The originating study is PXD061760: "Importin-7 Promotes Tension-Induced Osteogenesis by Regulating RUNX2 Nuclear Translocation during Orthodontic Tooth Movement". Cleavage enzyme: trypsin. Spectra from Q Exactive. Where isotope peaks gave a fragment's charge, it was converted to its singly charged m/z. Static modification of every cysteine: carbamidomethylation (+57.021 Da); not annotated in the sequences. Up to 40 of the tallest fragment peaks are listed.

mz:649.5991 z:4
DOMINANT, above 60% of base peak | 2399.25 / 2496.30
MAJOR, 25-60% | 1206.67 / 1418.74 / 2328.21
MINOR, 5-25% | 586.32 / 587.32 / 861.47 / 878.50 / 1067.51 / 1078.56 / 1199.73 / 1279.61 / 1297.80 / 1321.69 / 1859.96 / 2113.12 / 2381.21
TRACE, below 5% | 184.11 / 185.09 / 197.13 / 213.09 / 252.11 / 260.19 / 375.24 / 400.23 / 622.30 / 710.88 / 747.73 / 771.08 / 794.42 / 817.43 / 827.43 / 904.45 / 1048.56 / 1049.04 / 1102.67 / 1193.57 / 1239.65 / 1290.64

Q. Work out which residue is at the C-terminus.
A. The residue is arginine (R).

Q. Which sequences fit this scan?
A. VPASQPRPESKPDSQIPPQRPQR - almost certain

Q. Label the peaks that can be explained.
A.
185.09 internal PD-CO
197.13 b2
213.09 internal PD
400.23 y3
747.73 y19+++
861.47 y7-NH3
878.50 y7
1048.56 y18-NH3++
1206.67 y10
1239.65 y22-H2O++
1321.69 y11
1418.74 y12
1859.96 y16
2113.12 y18
2328.21 y20
2399.25 y21
2496.30 y22

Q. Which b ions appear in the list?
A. b2.